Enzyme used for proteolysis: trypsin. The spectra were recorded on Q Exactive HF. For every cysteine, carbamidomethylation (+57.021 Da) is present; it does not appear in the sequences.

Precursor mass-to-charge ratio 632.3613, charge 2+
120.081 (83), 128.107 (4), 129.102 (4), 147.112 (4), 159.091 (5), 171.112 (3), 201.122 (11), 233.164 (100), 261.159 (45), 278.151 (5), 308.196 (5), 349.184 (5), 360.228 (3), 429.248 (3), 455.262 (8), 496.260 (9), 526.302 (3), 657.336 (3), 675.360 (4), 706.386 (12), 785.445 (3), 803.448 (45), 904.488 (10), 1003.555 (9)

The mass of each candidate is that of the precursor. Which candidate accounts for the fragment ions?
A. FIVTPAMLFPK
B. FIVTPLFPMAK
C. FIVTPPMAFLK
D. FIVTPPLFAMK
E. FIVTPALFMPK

FIVTPPLFAMK, choice D. Matched b and y ions: 7 for A, 8 for B, 7 for C, 10 for D and 7 for E.

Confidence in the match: 99%
Marked peaks:
* 120.081 = F immonium
* 129.102 = y1-H2O
* 147.112 = y1
* 201.122 = int. VT
* 233.164 = a2
* 261.159 = b2
* 278.151 = y2
* 308.196 = int. PPL
* 349.184 = y3
* 360.228 = b3
* 429.248 = int. PLFA
* 455.262 = int. PPLF
* 496.260 = y4
* 526.302 = int. PPLFA
* 657.336 = int. PPLFAM
* 706.386 = y6
* 803.448 = y7
* 904.488 = y8
* 1003.555 = y9